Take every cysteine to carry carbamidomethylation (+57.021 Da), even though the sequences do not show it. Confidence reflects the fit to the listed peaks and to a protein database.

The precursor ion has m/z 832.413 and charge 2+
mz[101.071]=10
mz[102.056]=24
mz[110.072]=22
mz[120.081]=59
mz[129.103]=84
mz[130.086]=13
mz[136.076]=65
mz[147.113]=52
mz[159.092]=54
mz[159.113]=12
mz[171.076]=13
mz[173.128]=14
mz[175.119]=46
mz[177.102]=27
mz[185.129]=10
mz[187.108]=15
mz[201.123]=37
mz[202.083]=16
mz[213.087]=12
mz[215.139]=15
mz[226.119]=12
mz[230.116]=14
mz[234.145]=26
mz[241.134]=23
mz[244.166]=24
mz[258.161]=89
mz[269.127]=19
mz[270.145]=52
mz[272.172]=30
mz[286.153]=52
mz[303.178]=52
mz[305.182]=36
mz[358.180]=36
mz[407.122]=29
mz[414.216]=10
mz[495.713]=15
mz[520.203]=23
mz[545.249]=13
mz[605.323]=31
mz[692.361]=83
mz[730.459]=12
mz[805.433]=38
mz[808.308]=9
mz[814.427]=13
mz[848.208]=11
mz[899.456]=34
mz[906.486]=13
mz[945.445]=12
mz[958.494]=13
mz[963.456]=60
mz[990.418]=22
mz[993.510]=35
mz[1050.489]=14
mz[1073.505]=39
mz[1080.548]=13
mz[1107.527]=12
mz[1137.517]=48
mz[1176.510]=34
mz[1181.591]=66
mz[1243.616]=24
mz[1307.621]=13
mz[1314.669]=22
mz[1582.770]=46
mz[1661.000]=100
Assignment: WVAGLSSPM[Oxidation]SLTDQR (0.90)
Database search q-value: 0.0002
Source protein: Microsomal signal peptidase 12 kDa subunit (Tb03.48O8.500, Q582V5)
Organism: Trypanosoma brucei
Residues the ladder does not order: W1-V2, P8-M9, S10-D13
Interpreted peaks: y1 (175.12), y2 (303.18), y8 (963.46), y9 (1050.49), y10 (1137.52), y12 (1307.62), b2 (286.15), b4 (414.22), b9 (945.45), y8-CH4SO (899.46), y13-CH4SO (1314.67), a2 (258.16), imm. Q (101.07), imm. W (159.09)

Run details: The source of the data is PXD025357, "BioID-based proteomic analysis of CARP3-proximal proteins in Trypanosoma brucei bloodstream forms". Species sampled: Trypanosoma brucei. Conditions of this sample: material: cells; time: bloodstream form. Digestion: trypsin. The instrument in this experiment was Q Exactive. Peaks come from MaxQuant's processed lists, in which most multiply charged fragments are given as 1+.